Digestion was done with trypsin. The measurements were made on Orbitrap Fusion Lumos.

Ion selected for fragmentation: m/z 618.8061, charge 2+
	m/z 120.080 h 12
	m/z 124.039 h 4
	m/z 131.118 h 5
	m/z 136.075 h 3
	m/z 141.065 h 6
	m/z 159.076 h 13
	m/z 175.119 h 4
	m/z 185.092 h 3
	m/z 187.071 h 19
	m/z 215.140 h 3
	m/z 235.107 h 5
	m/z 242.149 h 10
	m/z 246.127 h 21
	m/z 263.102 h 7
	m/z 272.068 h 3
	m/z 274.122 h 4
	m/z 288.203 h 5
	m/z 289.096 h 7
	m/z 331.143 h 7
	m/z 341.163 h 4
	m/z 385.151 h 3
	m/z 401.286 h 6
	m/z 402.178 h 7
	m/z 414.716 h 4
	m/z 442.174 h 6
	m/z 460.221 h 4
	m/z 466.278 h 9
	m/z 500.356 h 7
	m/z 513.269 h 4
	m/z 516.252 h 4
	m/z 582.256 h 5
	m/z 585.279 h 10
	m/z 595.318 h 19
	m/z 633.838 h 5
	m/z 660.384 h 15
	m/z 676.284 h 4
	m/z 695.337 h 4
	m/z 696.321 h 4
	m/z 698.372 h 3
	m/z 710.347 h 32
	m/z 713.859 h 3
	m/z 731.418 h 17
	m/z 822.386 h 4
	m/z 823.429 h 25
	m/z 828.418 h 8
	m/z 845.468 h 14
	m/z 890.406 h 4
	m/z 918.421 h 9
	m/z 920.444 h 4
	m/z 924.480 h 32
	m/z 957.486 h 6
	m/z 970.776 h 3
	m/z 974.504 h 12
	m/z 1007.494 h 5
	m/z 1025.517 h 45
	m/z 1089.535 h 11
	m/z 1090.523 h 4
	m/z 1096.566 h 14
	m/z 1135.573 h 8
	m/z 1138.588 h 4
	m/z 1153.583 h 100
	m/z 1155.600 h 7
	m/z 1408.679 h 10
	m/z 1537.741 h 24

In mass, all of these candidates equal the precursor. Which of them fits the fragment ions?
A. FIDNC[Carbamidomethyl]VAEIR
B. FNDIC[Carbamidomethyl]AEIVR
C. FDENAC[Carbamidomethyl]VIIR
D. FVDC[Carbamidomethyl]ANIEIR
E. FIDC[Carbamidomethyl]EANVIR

Best fit: C
For the b and y ions, the match counts are 3 for A, 2 for B, 10 for C, 3 for D and 3 for E.

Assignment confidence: high, 99%
Annotated peaks: 731.42 y6 | 660.38 y5 | 845.47 y7 | 974.50 y8 | 120.08 immonium F | 1089.54 y9 | 263.10 b2 | 500.36 y4 | 401.29 y3 | 957.49 y8-17 | 235.11 a2 | 288.20 y2 | 175.12 y1